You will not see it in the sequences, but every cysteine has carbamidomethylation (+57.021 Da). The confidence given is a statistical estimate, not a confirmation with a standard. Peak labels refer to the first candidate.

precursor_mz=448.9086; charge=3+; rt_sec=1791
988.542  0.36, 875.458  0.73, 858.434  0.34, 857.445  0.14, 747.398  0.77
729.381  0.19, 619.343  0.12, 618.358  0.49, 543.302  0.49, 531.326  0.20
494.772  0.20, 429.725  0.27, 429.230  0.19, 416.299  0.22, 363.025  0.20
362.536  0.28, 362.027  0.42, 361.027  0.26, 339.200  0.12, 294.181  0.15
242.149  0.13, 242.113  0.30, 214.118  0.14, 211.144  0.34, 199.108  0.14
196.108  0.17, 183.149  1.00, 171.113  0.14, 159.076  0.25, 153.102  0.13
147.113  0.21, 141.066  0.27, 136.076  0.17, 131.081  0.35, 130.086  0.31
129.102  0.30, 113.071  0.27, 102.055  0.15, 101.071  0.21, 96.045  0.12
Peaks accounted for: y1 = 147.113, y3 = 416.299, y4 = 531.326, y5 = 618.358, y6 = 747.398, y7 = 875.458, y8 = 988.542, y8++ = 494.772, y9++ = 543.302, y9+++ = 362.536, b2 = 159.076, y1-H2O = 129.102, y1-NH3 = 130.086, y6-H2O = 729.381, y7-H2O = 857.445, y7-NH3 = 858.434, y7-H2O++ = 429.230, y7-NH3++ = 429.725, b2-H2O = 141.066, b3-H2O = 242.113, a2 = 131.081, internal TP-CO = 171.113, internal PL-CO = 183.149, internal TP = 199.108, internal PL = 211.144, internal LQ = 242.149, internal PLQ = 339.200, imm Q = 101.071, imm E = 102.055
Matches: {"GTTPLQESDRIK": "firm"}
Mods: none; Chemical formula: C56H97N17O21; Monoisotopic mass: 1343.7045 Da; Bond coverage: 9 of 11; Precursor neutral mass: 1343.704 Da

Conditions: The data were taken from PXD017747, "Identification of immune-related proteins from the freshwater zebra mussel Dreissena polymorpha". Sampled organism(s): Dreissena polymorpha. Digestion was done with trypsin. Measured on Q Exactive HF.